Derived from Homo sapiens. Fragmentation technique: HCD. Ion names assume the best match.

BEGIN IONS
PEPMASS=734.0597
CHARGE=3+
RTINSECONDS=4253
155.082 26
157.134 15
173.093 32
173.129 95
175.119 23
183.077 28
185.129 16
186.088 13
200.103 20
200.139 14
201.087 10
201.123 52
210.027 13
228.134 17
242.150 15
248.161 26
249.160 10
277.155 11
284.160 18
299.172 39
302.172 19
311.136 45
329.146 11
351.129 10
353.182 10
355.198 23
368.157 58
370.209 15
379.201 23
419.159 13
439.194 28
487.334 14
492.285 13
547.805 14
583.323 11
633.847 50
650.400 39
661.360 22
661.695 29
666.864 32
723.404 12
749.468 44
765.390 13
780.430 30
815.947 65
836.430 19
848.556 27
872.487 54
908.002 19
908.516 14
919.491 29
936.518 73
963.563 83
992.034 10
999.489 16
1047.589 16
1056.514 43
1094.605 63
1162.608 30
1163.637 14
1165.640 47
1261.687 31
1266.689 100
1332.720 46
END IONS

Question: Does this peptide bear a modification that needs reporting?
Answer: No modification to report.

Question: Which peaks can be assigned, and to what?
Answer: 936.518 [y18++] | 815.947 [y15++] | 368.157 [b4-H2O+] | 872.487 [y16++] | 1332.720 [y12+] | 311.136 [b3-H2O+] | 299.172 [int LAN] | 173.093 [a2+] | 666.864 [y12++] | 1261.687 [y11+] | 1162.608 [y10+] | 780.430 [y14++] | 919.491 [y8+] | 183.077 [b2-H2O+] | 439.194 [b5-H2O+] | 248.161 [y2+] | 379.201 [y3+] | 908.002 [y17++] | 1047.589 [y9+] | 242.150 [int GAL] | 370.209 [int QGAL] | 492.285 [y4+] | 723.404 [y13++] | 329.146 [b3+] | 992.034 [y19-NH3++] | 201.087 [b2+]

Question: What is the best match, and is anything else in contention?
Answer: EAQGALANIAVDKANLEIMTK
Certainty: confident

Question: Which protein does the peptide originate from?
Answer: HLA class II histocompatibility antigen, DR alpha chain (HLA-DRA, P01903), residues 80 to 100.

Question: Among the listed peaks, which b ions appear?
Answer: b2 and b3.

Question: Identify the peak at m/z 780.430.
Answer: It is y14++ at m/z 780.430: the last 14 residues (NIAVDKANLEIMTK), charge 2+.

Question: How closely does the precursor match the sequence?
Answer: Compared with the calculated m/z (734.0596), the error amounts to +0.2 ppm.